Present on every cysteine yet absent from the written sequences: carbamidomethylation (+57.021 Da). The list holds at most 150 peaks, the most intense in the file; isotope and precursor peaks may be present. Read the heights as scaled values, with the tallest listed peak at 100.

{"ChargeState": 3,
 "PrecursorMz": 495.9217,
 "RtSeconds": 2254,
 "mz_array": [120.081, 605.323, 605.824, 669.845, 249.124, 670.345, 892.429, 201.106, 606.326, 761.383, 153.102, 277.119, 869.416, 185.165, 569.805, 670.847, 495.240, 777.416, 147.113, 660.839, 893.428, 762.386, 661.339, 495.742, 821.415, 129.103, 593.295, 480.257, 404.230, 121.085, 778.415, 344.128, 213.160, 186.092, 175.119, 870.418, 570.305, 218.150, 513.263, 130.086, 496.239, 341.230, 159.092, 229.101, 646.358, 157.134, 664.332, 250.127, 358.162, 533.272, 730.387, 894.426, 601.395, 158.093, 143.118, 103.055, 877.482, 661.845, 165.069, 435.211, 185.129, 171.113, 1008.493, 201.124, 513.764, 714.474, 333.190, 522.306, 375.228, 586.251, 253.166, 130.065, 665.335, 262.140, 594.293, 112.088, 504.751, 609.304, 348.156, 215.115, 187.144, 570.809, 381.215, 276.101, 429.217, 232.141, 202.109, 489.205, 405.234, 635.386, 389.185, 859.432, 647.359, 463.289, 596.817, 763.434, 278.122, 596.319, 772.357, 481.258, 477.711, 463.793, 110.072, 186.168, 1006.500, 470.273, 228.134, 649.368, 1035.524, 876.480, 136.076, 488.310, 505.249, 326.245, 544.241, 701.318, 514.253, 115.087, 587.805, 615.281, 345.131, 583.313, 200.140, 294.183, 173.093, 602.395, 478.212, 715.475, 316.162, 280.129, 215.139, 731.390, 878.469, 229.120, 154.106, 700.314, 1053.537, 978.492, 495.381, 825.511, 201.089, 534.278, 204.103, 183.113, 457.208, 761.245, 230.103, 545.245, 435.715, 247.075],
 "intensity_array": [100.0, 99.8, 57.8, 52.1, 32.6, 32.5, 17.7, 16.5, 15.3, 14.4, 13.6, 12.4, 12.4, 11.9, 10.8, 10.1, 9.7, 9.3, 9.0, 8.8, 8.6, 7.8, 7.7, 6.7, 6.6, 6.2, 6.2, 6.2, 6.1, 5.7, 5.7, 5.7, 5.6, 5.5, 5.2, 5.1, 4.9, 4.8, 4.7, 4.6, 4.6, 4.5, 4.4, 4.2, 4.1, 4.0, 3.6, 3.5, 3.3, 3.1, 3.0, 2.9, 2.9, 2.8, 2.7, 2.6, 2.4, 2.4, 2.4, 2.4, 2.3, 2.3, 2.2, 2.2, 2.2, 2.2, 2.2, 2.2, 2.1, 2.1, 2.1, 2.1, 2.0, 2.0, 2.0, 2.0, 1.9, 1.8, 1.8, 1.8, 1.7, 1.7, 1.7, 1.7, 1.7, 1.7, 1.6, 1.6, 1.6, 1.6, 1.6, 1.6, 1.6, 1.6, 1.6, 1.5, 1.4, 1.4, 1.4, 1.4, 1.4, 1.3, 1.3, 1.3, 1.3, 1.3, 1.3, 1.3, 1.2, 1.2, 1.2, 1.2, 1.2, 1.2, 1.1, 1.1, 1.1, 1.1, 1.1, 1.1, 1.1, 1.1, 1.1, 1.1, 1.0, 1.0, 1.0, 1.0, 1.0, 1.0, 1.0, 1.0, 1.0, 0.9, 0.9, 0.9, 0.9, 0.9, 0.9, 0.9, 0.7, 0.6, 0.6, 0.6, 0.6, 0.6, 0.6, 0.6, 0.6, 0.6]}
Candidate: FEAIRPYEFTGR, probability 99%
Theoretical neutral mass: 1484.7412 Da
Error: +1.4 ppm
Backbone bonds with an ion: 11 of 11
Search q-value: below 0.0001
Protein match: Sulfite reductase [NADPH] hemoprotein beta-component (cysI, Q7N8L5)
Residues: 331-342
Observed mass: 1484.743 Da
Order not fixed by the main ion series: none
Fragment annotation:
112.09,imm. R-NH3
120.08,imm. F
121.09,imm. F 13C
136.08,imm. Y
157.13,internal-AI-CO
158.09,y(1)-NH3
173.09,internal-EA-CO
175.12,y(1)
185.13,internal-AI
201.09,internal-EA
215.12,y(2)-NH3
232.14,y(2)
249.12,a(2)
250.13,a(2) 13C
277.12,b(2)
278.12,b(2) 13C
316.16,y(3)-NH3
333.19,y(3)
341.23,internal-AIR
348.16,b(3)
435.21,y(7)++
435.72,y(7)++ 13C
470.27,internal-EAIR
480.26,y(4)
481.26,y(4) 13C
504.75,y(8)-NH3++
505.25,y(8)-NH3++ 13C
513.26,y(8)++
513.76,y(8)++ 13C
569.81,y(9)++
570.31,y(9)++ 13C
570.81,y(9)++ 13C2
596.32,y(10)-H2O++
596.82,y(10)-H2O++ 13C
605.32,y(10)++
605.82,y(10)++ 13C
606.33,y(10)++ 13C2
609.30,y(5)
660.84,y(11)-H2O++
661.34,y(11)-H2O++ 13C
661.85,y(11)-H2O++ 13C2
669.85,y(11)++
670.35,y(11)++ 13C
670.85,y(11)++ 13C2
772.36,y(6)
869.42,y(7)
870.42,y(7) 13C
978.49,a(8)
1006.50,b(8)
1008.49,y(8)-NH3
Further peaks fit a co-eluting peptide: M[Oxidation]QIILLDK (2+, m/z 495.29): y(1) 147.11, y(2) 262.14, b(2) 276.10, y(3) 375.23, b(3) 389.19, y(4) 488.31, y(5) 601.40, y(6) 714.47

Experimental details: The analysed material came from Photorhabdus laumondii. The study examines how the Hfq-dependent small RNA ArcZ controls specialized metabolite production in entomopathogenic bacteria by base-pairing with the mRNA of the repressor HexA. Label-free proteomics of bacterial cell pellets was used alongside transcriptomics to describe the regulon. The enzyme used for digestion was trypsin. Instrument: Q Exactive.